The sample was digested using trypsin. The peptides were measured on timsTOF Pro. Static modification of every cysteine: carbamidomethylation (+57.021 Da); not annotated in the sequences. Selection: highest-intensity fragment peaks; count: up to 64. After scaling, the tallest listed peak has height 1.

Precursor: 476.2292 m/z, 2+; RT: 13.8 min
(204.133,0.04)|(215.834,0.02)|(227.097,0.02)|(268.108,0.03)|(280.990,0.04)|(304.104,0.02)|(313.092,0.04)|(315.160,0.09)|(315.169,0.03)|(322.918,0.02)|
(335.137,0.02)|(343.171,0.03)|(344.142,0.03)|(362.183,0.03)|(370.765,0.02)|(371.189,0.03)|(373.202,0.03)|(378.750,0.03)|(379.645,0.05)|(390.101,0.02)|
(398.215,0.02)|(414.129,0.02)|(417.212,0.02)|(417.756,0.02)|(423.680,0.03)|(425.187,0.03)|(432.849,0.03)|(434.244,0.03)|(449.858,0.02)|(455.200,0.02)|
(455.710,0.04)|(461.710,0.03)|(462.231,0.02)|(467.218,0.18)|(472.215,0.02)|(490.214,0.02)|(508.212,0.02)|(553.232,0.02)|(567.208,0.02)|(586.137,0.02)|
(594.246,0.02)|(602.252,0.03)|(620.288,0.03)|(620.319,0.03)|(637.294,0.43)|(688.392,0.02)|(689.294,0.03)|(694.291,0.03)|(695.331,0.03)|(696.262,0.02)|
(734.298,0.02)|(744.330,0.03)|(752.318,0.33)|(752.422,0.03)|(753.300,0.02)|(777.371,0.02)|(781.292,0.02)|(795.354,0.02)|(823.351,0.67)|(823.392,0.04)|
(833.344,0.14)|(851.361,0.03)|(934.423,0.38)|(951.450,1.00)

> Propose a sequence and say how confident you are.
KADFEGER [95%]

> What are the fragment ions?
y5 = 637.294 | y6 +D = 752.318 | y7 +A = 823.351 | b3 +KAD = 315.169 | b4 +F = 462.231 | y3-18 = 343.171 | y4-18 = 472.215 | y6-18 = 734.298 | p-18^2 = 467.218 | p = 951.450

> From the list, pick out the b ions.
b3 and b4.

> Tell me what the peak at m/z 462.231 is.
m/z 462.231 is assigned as b4, that is, the first 4 residues (KADF), charge 1+.